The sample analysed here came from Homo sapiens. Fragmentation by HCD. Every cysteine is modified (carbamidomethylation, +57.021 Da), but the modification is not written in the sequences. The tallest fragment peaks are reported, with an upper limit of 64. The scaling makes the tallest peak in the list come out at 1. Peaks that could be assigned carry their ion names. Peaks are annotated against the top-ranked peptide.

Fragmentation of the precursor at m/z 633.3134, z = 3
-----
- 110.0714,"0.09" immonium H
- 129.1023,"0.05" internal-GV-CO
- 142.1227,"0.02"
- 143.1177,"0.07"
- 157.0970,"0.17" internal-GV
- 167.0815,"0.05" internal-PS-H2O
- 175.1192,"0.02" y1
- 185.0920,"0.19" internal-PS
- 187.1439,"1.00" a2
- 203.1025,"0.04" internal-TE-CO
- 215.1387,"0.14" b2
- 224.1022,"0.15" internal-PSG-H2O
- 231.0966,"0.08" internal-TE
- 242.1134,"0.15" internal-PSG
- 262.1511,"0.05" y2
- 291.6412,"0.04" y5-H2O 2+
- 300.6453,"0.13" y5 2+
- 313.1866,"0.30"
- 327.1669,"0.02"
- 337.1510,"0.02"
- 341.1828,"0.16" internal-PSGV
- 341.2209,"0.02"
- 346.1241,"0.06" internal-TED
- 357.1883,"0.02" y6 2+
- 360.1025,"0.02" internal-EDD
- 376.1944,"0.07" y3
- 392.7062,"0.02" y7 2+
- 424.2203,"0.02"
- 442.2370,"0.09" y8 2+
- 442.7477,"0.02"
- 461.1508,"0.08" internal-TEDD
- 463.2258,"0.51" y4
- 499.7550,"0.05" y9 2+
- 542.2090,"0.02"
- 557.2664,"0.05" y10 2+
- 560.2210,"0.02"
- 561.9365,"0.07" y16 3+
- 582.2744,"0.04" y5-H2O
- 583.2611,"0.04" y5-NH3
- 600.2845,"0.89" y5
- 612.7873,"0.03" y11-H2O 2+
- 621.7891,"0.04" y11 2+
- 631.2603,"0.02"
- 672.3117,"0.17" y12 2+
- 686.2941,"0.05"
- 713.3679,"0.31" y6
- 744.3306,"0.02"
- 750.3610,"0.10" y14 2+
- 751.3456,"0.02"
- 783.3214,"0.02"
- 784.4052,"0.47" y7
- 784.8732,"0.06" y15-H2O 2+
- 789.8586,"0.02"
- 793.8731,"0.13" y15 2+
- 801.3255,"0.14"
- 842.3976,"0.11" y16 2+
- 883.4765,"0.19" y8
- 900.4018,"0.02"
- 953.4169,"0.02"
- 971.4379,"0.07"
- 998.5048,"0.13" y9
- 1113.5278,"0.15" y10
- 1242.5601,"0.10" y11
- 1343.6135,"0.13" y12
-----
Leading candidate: TLPSGVTEDDVAIHSNSR
Assignment confidence: 99%
Matched intensity: 88% | Source protein: BCAS3 microtubule associated cell migration factor (BCAS3, Q9H6U6) | Position in protein: 293-310 | Precursor neutral mass: 1896.918 Da | Order not fixed by the main ion series: T1-L2, G5-V6